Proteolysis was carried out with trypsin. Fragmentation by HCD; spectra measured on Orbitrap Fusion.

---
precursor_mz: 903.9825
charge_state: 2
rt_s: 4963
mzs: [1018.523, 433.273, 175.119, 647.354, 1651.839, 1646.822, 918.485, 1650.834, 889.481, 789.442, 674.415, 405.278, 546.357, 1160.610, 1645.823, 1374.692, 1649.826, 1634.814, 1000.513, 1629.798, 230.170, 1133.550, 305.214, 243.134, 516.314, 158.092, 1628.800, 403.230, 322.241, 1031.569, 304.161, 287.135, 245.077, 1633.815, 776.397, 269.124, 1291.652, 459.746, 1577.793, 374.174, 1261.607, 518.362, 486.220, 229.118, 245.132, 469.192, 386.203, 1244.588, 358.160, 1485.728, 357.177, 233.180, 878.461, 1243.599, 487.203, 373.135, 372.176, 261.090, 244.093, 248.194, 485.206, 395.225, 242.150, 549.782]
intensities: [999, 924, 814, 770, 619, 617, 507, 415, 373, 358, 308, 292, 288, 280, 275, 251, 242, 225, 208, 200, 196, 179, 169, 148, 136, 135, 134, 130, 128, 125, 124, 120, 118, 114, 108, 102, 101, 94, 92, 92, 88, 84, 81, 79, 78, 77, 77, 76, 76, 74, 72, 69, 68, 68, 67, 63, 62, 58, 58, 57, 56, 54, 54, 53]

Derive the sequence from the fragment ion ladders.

For the precursor at m/z 903.9825 in charge state 2+, the neutral mass is 1805.950 Da.

y series | from C-terminus | start H2O + H+ (19.018):
y1 175.119: +156.101 = R
y2 304.161: +129.042 = E
y3 403.230: +99.069 = V
y4 516.314: +113.084 = L/I
y5 647.354: +131.040 = M
y6 776.397: +129.043 = E
y7 889.481: +113.084 = L/I
y8 1018.523: +129.042 = E
y9 1133.550: +115.027 = D
y10 1261.607: +128.057 = Q
y11 1374.692: +113.085 = L/I
The last y ion falls 432.27 short of MH+, which corresponds to Q with the terminal +304.21

b series, N-terminal residue first, counted from a proton (1.007):
b1 433.273: +432.266 = Q with the terminal +304.21
b2 546.357: +113.084 = L/I
b3 674.415: +128.058 = Q
b4 789.442: +115.027 = D
b5 918.485: +129.043 = E
b6 1031.569: +113.084 = L/I
b7 1160.610: +129.041 = E
b8 1291.652: +131.042 = M

Match: (+304.21)-QLQDELEMLVER, calculated mass 1805.952 Da. Telling L from I takes more than these masses.

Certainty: 99%
Labelled peaks:
y1-NH3	158.092
y1	175.119
VE internal	229.118
LQ internal	242.150
EL internal	243.134
QD internal	244.093
DE internal	245.077
ML internal	245.132
EM internal	261.090
y2-NH3	287.135
y2	304.161
whole tag	305.214
LQD internal	357.177
DEL internal	358.160
ELE internal	372.176
QDE internal	373.135
LEM internal	374.174
y3-NH3	386.203
y3	403.230
a1	405.278
b1	433.273
LQDE internal	486.220
DELE internal	487.203
y4	516.314
a2	518.362
b2	546.357
y5	647.354
b3	674.415
y6	776.397
b4	789.442
y7	889.481
b5	918.485
y8-H2O	1000.513
y8	1018.523
b6	1031.569
y9	1133.550
b7	1160.610
y10-H2O	1243.599
y10-NH3	1244.588
y10	1261.607
b8	1291.652
y11	1374.692